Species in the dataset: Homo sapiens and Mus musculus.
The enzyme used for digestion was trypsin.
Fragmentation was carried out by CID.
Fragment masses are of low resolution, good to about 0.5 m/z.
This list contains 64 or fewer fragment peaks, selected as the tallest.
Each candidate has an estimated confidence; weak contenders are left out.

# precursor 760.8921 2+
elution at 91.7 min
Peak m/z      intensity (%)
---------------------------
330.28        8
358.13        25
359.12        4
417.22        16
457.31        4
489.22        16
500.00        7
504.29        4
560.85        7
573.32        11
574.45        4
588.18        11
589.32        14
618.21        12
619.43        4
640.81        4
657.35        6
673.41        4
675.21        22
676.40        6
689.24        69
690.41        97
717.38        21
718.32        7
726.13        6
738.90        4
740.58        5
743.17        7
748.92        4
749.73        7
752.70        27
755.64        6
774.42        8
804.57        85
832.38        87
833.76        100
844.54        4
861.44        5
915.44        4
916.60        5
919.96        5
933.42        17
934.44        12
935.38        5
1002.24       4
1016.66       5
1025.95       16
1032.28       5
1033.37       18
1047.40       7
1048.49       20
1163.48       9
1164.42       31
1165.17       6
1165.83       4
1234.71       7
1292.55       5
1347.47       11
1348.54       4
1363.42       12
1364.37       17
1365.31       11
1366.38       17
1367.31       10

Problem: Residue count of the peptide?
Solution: A total of 10 residues.

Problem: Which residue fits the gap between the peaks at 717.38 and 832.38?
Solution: The spacing of 115.00 matches aspartate (D), whose residue mass is 115.03.

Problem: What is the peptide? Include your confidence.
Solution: [TMT6plex]-QMVEDSQWLR
Posterior probability: 0.99

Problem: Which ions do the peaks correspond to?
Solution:
330.28 a1
358.13 b1
359.12 b1+i
457.31 y3-17
489.22 b2
573.32 y9-18(2+)
588.18 b3
689.24 y5
717.38 b4
718.32 b4+i
804.57 y6
832.38 b5
915.44 y7-18
933.42 y7
934.44 y7+i
1047.40 b7
1163.48 y9